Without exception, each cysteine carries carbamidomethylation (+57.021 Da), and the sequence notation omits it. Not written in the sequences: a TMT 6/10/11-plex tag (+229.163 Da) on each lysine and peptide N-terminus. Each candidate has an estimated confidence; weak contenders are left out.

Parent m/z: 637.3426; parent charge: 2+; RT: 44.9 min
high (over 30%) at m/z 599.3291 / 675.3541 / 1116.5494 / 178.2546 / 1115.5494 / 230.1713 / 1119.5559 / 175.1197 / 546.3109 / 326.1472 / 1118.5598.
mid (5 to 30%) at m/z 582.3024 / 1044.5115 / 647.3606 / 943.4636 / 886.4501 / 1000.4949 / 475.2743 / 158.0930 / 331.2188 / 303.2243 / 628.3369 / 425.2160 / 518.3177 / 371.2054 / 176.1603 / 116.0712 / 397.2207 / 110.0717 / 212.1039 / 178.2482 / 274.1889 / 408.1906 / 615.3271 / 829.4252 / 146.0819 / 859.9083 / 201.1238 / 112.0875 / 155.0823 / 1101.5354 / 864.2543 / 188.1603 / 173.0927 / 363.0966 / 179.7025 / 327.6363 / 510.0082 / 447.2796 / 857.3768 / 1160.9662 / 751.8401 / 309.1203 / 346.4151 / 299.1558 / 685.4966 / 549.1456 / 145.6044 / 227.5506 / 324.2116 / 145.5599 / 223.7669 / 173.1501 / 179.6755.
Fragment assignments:
y1: 175.1197
y2: 274.1889
y6: 599.3291
y10: 943.4636
b1: 331.2188
b3: 475.2743
b4: 546.3109
b5: 675.3541
b7: 829.4252
b8: 886.4501
b9: 1000.4949
y1-NH3: 158.0930
y3-NH3: 371.2054
y6-NH3: 582.3024
a1: 303.2243
a3: 447.2796
a4: 518.3177
a5: 647.3606
prec-H2O++: 628.3369
int. PG: 155.0823
int. PGG: 212.1039
int. PGGN: 326.1472
int. PGGNV: 425.2160
Imm-R-NH3: 112.0875
whole tag: 230.1713
Candidate sequences:
- TGSAEPGGNVR (high, 99%)
PTMs: only the fixed ones | Formula: C49[13C]4H89N16[15N]O19 | Monoisotopic mass: 1272.6625 Da | Error: +6.4 ppm | Share of listed intensity explained: 54% | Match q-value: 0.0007 | Source protein: Peptidoglycan glycosyltransferase (Dhaf_3845, B8FS73) | Organism: Desulfitobacterium hafniense | Precursor neutral mass: 1272.671 Da | Stretches of unproven order: G2-S3, P6-G7

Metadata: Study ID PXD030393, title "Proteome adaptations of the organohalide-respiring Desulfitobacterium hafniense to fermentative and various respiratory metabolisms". Taxon: Desulfitobacterium hafniense DCB-2. Conditions of this sample: strain: DCB-2; material: cells; extract: OFF-Gel peptide fraction; fraction: 05. Protein digestion was performed with trypsin. Measured on Orbitrap Fusion Lumos (HCD).